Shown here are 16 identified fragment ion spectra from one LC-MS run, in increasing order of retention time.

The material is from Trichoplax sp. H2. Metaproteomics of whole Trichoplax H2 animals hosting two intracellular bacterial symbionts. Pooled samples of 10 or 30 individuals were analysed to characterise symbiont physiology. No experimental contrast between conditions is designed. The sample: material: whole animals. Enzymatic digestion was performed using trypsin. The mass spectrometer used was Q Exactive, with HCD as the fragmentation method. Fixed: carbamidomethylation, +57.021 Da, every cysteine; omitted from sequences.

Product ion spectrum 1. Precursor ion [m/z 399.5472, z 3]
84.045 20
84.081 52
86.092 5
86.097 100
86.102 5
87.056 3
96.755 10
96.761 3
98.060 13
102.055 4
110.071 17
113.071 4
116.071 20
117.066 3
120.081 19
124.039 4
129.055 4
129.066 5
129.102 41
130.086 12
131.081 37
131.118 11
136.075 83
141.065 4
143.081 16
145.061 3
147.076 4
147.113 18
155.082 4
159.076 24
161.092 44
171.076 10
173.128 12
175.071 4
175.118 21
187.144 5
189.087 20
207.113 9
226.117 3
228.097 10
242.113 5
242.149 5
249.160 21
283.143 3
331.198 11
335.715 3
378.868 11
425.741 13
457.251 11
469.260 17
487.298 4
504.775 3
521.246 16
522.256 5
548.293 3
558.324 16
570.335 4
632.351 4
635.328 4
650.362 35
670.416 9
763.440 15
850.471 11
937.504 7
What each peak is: 147.11 -> y1 +K, 331.20 -> y3 +PS, 487.30 -> y4 +R, 650.36 -> y5 +Y, 763.44 -> y6 +I, 850.47 -> y7 +S, 425.74 -> y7(2+), 937.50 -> y8 +S, 469.26 -> y8(2+), 504.78 -> y9(2+) +A, 548.29 -> y10(2+) +S, 189.09 -> b2 +TS, 129.10 -> y1-18, 130.09 -> y1-17, 632.35 -> y5-18, 171.08 -> b2-18, 242.11 -> b3-18, 161.09 -> a2, 131.08 -> int(SA-28), 141.07 -> int(SA-18), 147.08 -> int(SS-28), 159.08 -> int(SA), 175.07 -> int(SS), 84.08 -> Imm-K-17, 86.10 -> Imm-L/I, 136.08 -> Imm-Y
Interpretation: TSASSIYRPSK (99%)

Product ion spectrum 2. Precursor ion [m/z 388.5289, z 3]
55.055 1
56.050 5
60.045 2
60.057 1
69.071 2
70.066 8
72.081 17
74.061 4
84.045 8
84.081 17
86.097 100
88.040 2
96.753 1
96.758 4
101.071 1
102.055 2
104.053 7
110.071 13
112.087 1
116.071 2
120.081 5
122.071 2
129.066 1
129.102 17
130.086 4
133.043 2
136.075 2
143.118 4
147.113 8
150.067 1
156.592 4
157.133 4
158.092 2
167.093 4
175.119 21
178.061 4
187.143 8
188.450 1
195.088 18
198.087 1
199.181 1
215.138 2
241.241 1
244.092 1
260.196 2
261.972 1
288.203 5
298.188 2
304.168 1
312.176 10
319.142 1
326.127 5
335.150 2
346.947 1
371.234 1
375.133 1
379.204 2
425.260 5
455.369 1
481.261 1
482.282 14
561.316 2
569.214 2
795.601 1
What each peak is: 175.12 -> y1 +R, 312.18 -> y2 +H, 156.59 -> y2(2+), 425.26 -> y3 +L, 482.28 -> y4 +G, 298.19 -> y5(2+) +L, 195.09 -> b2 +GH, 326.13 -> b3 +M, 569.21 -> b5 +QD, 158.09 -> y1-17, 167.09 -> a2, 244.09 -> int(QD), 375.13 -> int(MQD), 84.05 -> Imm-Q-17, 86.10 -> Imm-L/I, 88.04 -> Imm-D, 101.07 -> Imm-Q, 104.05 -> Imm-M, 110.07 -> Imm-H, 112.09 -> Imm-R-17
Interpretation: GHMQDLGLHR (99%)

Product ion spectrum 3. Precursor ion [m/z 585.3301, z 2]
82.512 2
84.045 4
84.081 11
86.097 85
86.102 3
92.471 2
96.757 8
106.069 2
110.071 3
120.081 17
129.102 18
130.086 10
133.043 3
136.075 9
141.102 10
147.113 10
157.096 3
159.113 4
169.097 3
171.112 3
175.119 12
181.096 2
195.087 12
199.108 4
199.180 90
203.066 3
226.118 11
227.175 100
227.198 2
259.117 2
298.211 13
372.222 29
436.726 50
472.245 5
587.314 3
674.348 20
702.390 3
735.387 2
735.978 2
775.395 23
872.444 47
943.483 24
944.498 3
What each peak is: 147.11 -> y1 +K, 372.22 -> y3 +PQ, 587.31 -> y5 +SQ, 674.35 -> y6 +S, 775.40 -> y7 +T, 872.44 -> y8 +P, 436.73 -> y8(2+), 943.48 -> y9 +A, 472.25 -> y9(2+), 227.18 -> b2 +IL, 298.21 -> b3 +A, 129.10 -> y1-18, 130.09 -> y1-17, 199.18 -> a2, 141.10 -> int(AP-28), 169.10 -> int(AP), 171.11 -> int(PT-28), 181.10 -> int(PT-18), 199.11 -> int(PT), 226.12 -> int(QP), 84.05 -> Imm-Q-17, 84.08 -> Imm-K-17, 86.10 -> Imm-L/I
Interpretation: ILAPTSSQPQK (99%)

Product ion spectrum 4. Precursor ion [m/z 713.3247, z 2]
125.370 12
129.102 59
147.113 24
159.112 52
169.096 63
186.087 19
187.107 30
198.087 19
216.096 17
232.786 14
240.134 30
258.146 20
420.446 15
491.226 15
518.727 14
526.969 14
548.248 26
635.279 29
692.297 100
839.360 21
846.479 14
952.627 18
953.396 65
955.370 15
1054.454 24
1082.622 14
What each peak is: 147.11 -> y1 +K, 491.23 -> y4 +PCS, 548.25 -> y5 +G, 635.28 -> y6 +S, 692.30 -> y7 +G, 839.36 -> y8 +F, 953.40 -> y9 +N, 1054.45 -> y10 +T, 187.11 -> b2 +VS, 258.15 -> b3 +A, 129.10 -> y1-18, 518.73 -> y10-18(2+), 169.10 -> b2-18, 240.13 -> b3-18, 159.11 -> a2, 186.09 -> int(AN), 198.09 -> int(NT-18), 216.10 -> int(NT)
Interpretation: VSANTNFGSGPCSK (99%)

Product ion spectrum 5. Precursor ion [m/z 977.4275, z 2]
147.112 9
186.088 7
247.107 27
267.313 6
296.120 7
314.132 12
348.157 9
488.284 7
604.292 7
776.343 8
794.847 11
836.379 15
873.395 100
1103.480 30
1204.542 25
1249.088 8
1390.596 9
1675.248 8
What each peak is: 147.11 -> y1 +K, 604.29 -> y5, 776.34 -> y7 +GD, 873.40 -> y8 +P, 1103.48 -> y10 +TE, 1204.54 -> y11 +T, 1390.60 -> y13 +DA, 794.85 -> y15(2+) +PT, 836.38 -> y16-18(2+), 247.11 -> b2-18, 348.16 -> b3-18, 314.13 -> int(PTD)
Interpretation: YTTPTDATTEPGDDENVK (90%)

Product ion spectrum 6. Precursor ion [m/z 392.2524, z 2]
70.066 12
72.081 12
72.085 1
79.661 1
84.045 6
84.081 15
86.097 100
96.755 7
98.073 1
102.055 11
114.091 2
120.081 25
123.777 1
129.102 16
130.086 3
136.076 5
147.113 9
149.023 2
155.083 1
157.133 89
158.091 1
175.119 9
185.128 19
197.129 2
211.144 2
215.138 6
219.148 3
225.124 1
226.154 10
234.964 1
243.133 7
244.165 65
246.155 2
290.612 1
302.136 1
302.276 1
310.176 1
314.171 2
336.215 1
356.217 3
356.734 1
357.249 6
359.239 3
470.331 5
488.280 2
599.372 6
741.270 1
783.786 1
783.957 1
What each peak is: 147.11 -> y1 +K, 244.17 -> y2 +P, 357.25 -> y3 +I, 470.33 -> y4 +I, 599.37 -> y5 +E, 356.73 -> y6(2+) +L, 185.13 -> b2 +AL, 314.17 -> b3 +E, 129.10 -> y1-18, 130.09 -> y1-17, 226.15 -> y2-18, 157.13 -> a2, 211.14 -> int(IP), 215.14 -> int(LE-28), 225.12 -> int(LE-18), 243.13 -> int(LE), 356.22 -> int(LEI), 70.07 -> Imm-P, 84.05 -> Imm-E-18, 84.08 -> Imm-K-17, 86.10 -> Imm-L/I, 102.06 -> Imm-E
Interpretation: ALEIIPK (98%)

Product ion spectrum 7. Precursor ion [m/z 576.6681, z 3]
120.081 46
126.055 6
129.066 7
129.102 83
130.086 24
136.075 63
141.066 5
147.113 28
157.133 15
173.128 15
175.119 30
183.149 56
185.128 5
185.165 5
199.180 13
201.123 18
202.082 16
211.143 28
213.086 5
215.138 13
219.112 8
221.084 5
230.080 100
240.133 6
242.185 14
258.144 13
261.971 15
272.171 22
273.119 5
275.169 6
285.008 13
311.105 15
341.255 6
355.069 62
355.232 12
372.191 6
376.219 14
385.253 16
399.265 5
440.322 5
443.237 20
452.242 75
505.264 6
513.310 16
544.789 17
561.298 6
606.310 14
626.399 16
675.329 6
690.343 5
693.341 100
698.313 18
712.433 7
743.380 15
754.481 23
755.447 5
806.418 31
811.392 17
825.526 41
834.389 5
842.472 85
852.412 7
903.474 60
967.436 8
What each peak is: 147.11 -> y1 +K, 275.17 -> y2 +Q, 376.22 -> y3 +T, 505.26 -> y4 +E, 606.31 -> y5 +T, 693.34 -> y6 +S, 806.42 -> y7 +L, 903.47 -> y8 +P, 452.24 -> y8(2+), 544.79 -> y11(2+) +GGA, 242.19 -> b2 +IK, 341.26 -> b3 +V, 440.32 -> b4 +V, 754.48 -> b8, 825.53 -> b9 +A, 129.10 -> y1-18, 130.09 -> y1-17, 258.14 -> y2-17, 675.33 -> y6-18, 443.24 -> y8-18(2+), 202.08 -> int(SGG), 273.12 -> int(SGGA)
Interpretation: IKVVLSGGAPLSTETQK (99%)
Further peaks fit a co-eluting peptide: YM[+15.9949]SELQLPR (2+, m/z 576.79): 175.12 -> y1, 272.17 -> y2, 311.11 -> b2, 385.25 -> y3, 513.31 -> y4, 626.40 -> y5, 842.47 -> y7

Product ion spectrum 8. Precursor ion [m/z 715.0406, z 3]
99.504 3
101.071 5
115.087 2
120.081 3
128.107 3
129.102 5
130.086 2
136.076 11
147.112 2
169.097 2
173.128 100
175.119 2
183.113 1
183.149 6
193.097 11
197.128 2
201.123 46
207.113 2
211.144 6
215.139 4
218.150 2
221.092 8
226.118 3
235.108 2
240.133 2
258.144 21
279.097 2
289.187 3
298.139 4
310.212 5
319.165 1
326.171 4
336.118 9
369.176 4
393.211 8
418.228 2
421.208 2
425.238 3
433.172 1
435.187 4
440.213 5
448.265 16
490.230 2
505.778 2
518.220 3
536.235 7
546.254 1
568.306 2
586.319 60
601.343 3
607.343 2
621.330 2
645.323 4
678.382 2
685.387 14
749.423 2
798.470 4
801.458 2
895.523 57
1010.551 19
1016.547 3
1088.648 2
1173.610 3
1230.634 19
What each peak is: 175.12 -> y1 +R, 601.34 -> y5, 801.46 -> y7 +SI, 1016.55 -> y9 +SQ, 621.33 -> y11(2+) +PQ, 101.07 -> Imm-Q
Interpretation: GTITTNISNPQSQSINAQIR (90%)
Further peaks fit a co-eluting peptide: TVGYDPIVPAEAAK (2+, m/z 715.88): 147.11 -> y1, 201.12 -> b2, 218.15 -> y2, 258.14 -> b3, 289.19 -> y3, 418.23 -> y4, 421.21 -> b4, 536.24 -> b5, 586.32 -> y6, 685.39 -> y7, 798.47 -> y8, 895.52 -> y9, 1010.55 -> y10, 1173.61 -> y11, 1230.63 -> y12

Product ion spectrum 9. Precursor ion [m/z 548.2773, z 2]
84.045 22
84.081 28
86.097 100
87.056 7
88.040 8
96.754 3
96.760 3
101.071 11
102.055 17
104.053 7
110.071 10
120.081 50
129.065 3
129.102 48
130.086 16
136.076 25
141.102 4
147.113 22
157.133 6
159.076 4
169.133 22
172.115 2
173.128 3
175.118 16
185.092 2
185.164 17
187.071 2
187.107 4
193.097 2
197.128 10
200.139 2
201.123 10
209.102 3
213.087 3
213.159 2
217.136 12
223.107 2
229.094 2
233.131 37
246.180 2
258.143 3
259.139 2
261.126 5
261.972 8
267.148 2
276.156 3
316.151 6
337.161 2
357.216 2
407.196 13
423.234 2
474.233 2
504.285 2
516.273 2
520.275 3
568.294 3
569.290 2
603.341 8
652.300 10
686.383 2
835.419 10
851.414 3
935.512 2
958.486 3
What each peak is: 147.11 -> y1 +K, 276.16 -> y2 +E, 407.20 -> y3 +M, 520.28 -> y4 +I, 835.42 -> y7 +SDL, 261.13 -> b2 +M[+15.9949]I, 129.10 -> y1-18, 130.09 -> y1-17, 258.14 -> y2-18, 197.13 -> b2-64, 233.13 -> a2, 516.27 -> parent-64(2+), 316.15 -> int(ISD), 84.05 -> Imm-E-18, 84.08 -> Imm-K-17, 86.10 -> Imm-L/I, 88.04 -> Imm-D, 102.06 -> Imm-E, 104.05 -> Imm-M
Interpretation: M[+15.9949]ISDLIMEK (95%)

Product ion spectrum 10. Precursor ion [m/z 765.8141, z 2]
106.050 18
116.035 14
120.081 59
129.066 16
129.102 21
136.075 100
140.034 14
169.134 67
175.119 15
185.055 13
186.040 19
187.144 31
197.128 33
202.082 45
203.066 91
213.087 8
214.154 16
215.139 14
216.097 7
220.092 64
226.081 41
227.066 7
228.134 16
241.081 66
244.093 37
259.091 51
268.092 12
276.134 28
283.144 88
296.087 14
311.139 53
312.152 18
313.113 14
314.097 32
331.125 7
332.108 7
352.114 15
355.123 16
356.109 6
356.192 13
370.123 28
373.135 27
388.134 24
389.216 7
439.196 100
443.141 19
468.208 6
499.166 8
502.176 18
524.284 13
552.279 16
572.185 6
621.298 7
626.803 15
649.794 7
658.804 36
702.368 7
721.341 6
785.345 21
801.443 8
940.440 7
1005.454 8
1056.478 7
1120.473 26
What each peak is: 106.05 -> y1 +S, 220.09 -> y2 +N, 311.14 -> b2 +YF, 439.20 -> b3 +Q, 552.28 -> b4 +I, 202.08 -> y2-18, 203.07 -> y2-17, 331.13 -> y3-18, 332.11 -> y3-17, 283.14 -> a2, 524.28 -> a4, 355.12 -> int(NEE-18), 356.19 -> int(QIN), 370.12 -> int(EEE-18), 373.14 -> int(NEE), 388.13 -> int(EEE), 389.22 -> int(FQI), 502.18 -> int(NEEE), 120.08 -> Imm-F, 136.08 -> Imm-Y
Interpretation: YFQINEEEEENS (90%)

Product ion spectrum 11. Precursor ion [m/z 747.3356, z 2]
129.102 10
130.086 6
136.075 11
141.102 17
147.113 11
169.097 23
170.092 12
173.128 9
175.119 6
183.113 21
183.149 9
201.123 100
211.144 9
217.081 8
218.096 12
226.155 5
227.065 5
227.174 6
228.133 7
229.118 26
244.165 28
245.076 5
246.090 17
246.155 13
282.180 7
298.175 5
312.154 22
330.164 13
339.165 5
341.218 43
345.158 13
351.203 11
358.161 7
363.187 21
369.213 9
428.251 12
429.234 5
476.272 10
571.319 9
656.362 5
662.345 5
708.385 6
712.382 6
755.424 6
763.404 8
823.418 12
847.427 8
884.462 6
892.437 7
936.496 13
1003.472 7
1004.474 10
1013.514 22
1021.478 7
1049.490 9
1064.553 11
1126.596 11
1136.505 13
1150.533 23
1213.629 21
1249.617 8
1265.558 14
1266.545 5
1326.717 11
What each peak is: 147.11 -> y1 +K, 363.19 -> y3 +SE, 476.27 -> y4 +I, 662.35 -> y5 +W, 763.40 -> y6 +T, 892.44 -> y7 +E, 1021.48 -> y8 +E, 1136.51 -> y9 +D, 1265.56 -> y10 +E, 229.12 -> b2 +DI, 358.16 -> b3 +E, 129.10 -> y1-18, 130.09 -> y1-17, 1003.47 -> y8-18, 1004.47 -> y8-17, 201.12 -> a2, 330.16 -> a3
Interpretation: DIEDEETWISEK (99%)
Further peaks fit a co-eluting peptide: APLSIEEVEVSPPK (2+, m/z 747.91): 169.10 -> b2, 244.17 -> y2, 282.18 -> b3, 341.22 -> y3, 369.21 -> b4, 428.25 -> y4, 656.36 -> y6, 755.42 -> y7, 1013.51 -> y9, 1126.60 -> y10, 1213.63 -> y11, 1326.72 -> y12

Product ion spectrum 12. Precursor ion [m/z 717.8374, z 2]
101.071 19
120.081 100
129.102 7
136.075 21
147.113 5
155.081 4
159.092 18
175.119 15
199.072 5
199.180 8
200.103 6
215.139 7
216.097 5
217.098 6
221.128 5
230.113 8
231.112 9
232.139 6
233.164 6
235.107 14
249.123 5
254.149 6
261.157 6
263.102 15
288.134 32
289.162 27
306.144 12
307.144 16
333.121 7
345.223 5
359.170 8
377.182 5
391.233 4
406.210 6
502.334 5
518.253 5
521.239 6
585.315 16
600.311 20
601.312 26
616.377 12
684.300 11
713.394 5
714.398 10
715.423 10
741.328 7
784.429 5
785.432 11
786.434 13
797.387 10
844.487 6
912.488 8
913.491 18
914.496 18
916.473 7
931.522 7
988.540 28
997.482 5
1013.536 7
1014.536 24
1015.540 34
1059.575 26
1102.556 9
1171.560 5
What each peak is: 147.11 -> y1 +K, 307.14 -> y2 +C, 406.21 -> y3 +V, 521.24 -> y4 +D, 684.30 -> y5 +Y, 797.39 -> y6 +I, 1171.56 -> y10, 263.10 -> b2 +FD, 129.10 -> y1-18, 235.11 -> a2, 120.08 -> Imm-F, 136.08 -> Imm-Y
Interpretation: FDSSSIIYDVCK at M+1 (90%)
Further peaks fit a co-eluting peptide: ASFITGAALPVDGGR (2+, m/z 716.38): 175.12 -> y1, 232.14 -> y2, 289.16 -> y3, 306.14 -> b3, 600.31 -> y6, 713.39 -> y7, 784.43 -> y8, 912.49 -> y10, 1013.54 -> y11

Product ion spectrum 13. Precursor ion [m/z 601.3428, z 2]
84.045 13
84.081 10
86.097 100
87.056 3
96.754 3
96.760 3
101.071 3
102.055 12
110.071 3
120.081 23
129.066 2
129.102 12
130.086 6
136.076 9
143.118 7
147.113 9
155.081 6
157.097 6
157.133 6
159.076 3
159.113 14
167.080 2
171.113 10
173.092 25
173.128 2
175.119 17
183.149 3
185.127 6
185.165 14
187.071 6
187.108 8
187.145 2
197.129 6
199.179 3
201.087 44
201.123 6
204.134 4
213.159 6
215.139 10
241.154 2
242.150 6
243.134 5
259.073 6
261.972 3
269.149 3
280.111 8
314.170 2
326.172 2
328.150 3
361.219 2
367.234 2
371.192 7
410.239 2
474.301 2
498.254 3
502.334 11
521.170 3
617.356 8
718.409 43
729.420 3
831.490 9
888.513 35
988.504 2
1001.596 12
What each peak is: 175.12 -> y1 +R, 502.33 -> y4 +TLI, 617.36 -> y5 +D, 718.41 -> y6 +T, 831.49 -> y7 +I, 888.51 -> y8 +G, 1001.60 -> y9 +L, 201.09 -> b2 +AE, 314.17 -> b3 +L, 371.19 -> b4 +G, 173.09 -> a2, 143.12 -> int(LG-28), 171.11 -> int(LG), 187.15 -> int(IT-28), 197.13 -> int(IT-18), 215.14 -> int(IT), 243.13 -> int(EL), 84.05 -> Imm-E-18, 86.10 -> Imm-L/I, 102.06 -> Imm-E
Interpretation: AELGITDTLIR (99%)

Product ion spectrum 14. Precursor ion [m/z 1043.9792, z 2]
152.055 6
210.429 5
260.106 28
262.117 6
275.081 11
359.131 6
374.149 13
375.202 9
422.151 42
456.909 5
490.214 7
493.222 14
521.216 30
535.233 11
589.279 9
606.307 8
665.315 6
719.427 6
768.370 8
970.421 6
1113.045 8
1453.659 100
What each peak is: 768.37 -> y6, 970.42 -> y8 +SD, 1453.66 -> y13, 260.11 -> b2 +VC, 374.15 -> b3 +N, 521.22 -> b4 +F, 493.22 -> a4, 262.12 -> int(NF), 275.08 -> int(CN), 375.20 -> int(NFL), 422.15 -> int(CNF), 535.23 -> int(CNFL)
Interpretation: VCNFLPGSLESDCNTFVK (90%)

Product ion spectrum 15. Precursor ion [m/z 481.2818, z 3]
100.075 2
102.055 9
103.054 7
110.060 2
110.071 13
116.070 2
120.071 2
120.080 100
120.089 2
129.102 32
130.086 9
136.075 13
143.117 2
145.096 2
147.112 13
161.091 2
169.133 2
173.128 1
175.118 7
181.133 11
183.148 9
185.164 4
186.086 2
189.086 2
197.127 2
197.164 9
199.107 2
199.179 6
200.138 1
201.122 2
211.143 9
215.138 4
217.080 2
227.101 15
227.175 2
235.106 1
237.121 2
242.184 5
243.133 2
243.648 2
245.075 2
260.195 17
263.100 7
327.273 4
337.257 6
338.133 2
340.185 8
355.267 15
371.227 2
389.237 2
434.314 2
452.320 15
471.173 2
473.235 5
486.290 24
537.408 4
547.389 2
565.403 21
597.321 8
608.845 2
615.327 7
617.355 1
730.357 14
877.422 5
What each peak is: 147.11 -> y1 +K, 260.20 -> y2 +L, 389.24 -> y3 +E, 486.29 -> y4 +P, 243.65 -> y4(2+), 615.33 -> y5 +E, 730.36 -> y6 +D, 877.42 -> y7 +F, 242.18 -> b2 +KI, 355.27 -> b3 +I, 452.32 -> b4 +P, 565.40 -> b5 +L, 129.10 -> y1-18, 130.09 -> y1-17, 371.23 -> y3-18, 597.32 -> y5-18, 337.26 -> b3-18, 169.13 -> b3-18(2+), 434.31 -> b4-18, 547.39 -> b5-18, 327.27 -> a3, 537.41 -> a5, 183.15 -> int(IP-28), 199.11 -> int(EP-28), 199.18 -> int(II-28), 211.14 -> int(IP), 215.14 -> int(EL-28), 217.08 -> int(DE-28), 227.10 -> int(EP), 227.18 -> int(II), 235.11 -> int(FD-28), 243.13 -> int(EL), 245.08 -> int(DE), 263.10 -> int(FD), 340.19 -> int(PEL), 473.24 -> int(PLFD), 102.06 -> Imm-E, 120.08 -> Imm-F
Interpretation: KIIPLFDEPELK (99%)

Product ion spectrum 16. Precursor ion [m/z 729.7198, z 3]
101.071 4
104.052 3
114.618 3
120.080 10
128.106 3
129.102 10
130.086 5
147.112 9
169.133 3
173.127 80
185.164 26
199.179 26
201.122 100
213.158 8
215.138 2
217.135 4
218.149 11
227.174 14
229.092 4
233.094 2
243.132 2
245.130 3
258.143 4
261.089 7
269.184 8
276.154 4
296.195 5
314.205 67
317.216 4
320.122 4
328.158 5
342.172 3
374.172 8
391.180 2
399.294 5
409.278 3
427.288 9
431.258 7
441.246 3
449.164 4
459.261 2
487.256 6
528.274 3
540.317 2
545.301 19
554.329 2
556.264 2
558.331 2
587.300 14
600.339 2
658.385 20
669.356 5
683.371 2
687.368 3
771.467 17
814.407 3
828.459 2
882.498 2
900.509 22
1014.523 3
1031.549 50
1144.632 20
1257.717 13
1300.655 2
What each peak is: 147.11 -> y1 +K, 276.15 -> y2 +E, 391.18 -> y3 +D, 587.30 -> y5 +PV, 1300.66 -> y11, 213.16 -> b2 +VI, 129.10 -> y1-18, 130.09 -> y1-17, 258.14 -> y2-18, 185.16 -> a2, 120.08 -> Imm-F
Interpretation: VIDGFEILDDLEKIPVDEK (90%)